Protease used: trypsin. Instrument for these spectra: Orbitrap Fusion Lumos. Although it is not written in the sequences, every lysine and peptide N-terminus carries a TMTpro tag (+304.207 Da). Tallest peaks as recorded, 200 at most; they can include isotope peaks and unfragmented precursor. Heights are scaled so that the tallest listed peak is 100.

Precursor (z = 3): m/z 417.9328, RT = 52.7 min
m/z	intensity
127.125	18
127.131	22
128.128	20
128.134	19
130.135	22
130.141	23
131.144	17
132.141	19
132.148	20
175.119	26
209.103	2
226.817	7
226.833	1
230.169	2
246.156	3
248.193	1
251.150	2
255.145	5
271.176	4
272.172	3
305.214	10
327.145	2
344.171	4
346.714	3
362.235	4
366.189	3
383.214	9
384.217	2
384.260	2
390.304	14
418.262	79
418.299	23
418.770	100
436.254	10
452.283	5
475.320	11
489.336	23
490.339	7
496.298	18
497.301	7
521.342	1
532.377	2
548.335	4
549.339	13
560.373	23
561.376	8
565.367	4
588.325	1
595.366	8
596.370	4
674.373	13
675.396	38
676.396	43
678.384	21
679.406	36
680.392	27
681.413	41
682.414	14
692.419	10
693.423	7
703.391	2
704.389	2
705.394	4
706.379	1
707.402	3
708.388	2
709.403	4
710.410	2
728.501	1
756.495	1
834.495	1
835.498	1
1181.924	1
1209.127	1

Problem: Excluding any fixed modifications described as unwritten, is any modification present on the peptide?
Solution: None.

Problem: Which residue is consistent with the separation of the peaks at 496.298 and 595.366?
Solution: Measured gap 99.068 versus residue mass 99.068: a match to valine (V).

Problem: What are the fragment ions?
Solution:
| m/z | ion |
|---|---|
| 175.119 | y1 +R |
| 246.156 | y2 +A |
| 383.214 | y3 +H |
| 496.298 | y4 +L |
| 595.366 | y5 +V |
| 692.419 | y6 +P |
| 346.714 | y6++ |
| 834.495 | y8 +AA |
| 489.336 | b2 +LA |
| 560.373 | b3 +A |
| 756.495 | b5 +PV |
| 366.189 | y3-NH3 |
| 675.396 | y6-NH3 |
| 390.304 | a1 |
| 532.377 | a3 |
| 728.501 | a5 |
| 305.214 | tag ion |
| 127.125 | reporter ion |
| 127.131 | reporter ion |
| 128.128 | reporter ion |
| 128.134 | reporter ion |
| 130.135 | reporter ion |
| 130.141 | reporter ion |
| 131.144 | reporter ion |
| 132.141 | reporter ion |
| 132.148 | reporter ion |
| 384.217 | y3 13C |
| 490.339 | b2 13C |
| 497.301 | y4 13C |
| 561.376 | b3 13C |
| 596.370 | y5 13C |
| 693.423 | y6 13C |
| 835.498 | y8 13C |

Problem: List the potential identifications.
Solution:
* LAAPVLHAR 99%

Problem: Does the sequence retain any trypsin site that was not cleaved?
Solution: None.

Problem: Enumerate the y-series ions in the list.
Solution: y1, y2, y3, y4, y5, y6 and y8.

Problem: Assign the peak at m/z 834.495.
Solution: m/z 834.495 is labelled y8, which refers to the last 8 residues (AAPVLHAR), charge 1+.